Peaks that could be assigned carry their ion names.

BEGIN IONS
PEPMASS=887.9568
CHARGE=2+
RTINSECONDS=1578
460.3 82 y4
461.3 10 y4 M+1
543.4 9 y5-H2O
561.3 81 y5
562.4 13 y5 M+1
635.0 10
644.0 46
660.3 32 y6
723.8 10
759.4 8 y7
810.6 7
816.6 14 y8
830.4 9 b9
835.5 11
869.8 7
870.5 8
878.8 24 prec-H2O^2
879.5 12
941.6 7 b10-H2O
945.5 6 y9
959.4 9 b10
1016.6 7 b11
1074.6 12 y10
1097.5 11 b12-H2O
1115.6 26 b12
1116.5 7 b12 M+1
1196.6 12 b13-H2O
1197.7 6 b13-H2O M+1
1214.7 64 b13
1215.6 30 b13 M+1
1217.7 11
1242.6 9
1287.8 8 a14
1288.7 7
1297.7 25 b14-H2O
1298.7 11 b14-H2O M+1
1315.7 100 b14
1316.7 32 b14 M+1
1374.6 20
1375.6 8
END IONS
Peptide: AVTASSALEEGVVTPDTK
Estimated confidence: probable
Modified residues: none; Formula: C75H127N19O30; Matched intensity: 80%; Bonds covered: 7 of 17; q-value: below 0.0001; Precursor neutral mass: 1773.899 Da

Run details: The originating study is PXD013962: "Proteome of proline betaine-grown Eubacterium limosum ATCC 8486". Sample: Eubacterium limosum. Recorded for this sample: strain: ATCC 8486; material: cells; medium: defined medium with 50 mM proline betaine; treatment: growth substrate proline betaine. Enzyme used for proteolysis: trypsin. Instrument of acquisition: Orbitrap Fusion. Expect fragment mass errors of up to 0.5 m/z.